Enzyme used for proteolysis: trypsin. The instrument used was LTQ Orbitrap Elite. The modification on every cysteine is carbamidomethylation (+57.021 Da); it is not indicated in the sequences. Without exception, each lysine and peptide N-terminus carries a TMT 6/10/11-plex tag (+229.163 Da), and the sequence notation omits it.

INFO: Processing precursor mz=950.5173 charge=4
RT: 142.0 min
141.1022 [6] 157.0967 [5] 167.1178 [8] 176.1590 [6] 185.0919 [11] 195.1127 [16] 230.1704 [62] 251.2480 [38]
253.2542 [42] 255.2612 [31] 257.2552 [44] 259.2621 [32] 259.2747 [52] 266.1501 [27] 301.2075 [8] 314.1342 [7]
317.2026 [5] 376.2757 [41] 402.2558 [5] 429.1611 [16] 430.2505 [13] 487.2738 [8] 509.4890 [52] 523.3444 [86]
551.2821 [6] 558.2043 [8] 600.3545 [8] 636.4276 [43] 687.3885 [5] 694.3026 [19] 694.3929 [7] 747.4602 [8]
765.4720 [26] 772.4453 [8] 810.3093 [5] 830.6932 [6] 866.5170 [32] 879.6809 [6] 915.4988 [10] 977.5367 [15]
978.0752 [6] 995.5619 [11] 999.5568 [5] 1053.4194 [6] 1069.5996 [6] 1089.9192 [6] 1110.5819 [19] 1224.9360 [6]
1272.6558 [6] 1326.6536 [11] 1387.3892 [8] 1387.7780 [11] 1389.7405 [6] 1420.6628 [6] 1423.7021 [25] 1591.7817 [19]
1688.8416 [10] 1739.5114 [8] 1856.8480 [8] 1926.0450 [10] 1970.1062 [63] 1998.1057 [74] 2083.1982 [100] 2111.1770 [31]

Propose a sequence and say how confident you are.
AEGLSLDKDRPPPYIPPAPSEDETEIFK [near certain, 99%]

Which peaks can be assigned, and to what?
int PS-CO	157.10
int PP-CO	167.12
int PS	185.09
int PP	195.11
cleaved tag	230.17
int PPA	266.15
b1+	301.21
int PSE	314.13
y1+	376.28
a2+	402.26
int PSED	429.16
b2+	430.25
b3+	487.27
y2+	523.34
int PSEDE	558.20
b4+	600.35
y3+	636.43
b5+	687.39
b9++	694.39
y4-H2O+	747.46
y4+	765.47
b10++	772.45
y5+	866.52
b7+	915.50
y6-H2O+	977.54
y6+	995.56
b14++	999.56
y7+	1110.58
y9+	1326.65
b9+	1387.78
y10+	1423.70
y13+	1688.84
a14+	1970.11
b14+	1998.11
a15+	2083.20
b15+	2111.18

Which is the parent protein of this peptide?
RNA helicase (MGAL_10B017427, A0A8B6CE51), residues 253 to 280 (not unique: other genes encoding it, 1).

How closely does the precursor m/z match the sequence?
The calculated m/z comes out at 950.5157, for an error of +1.7 ppm.

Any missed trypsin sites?
Cleavage was missed after K8, for a total of 1.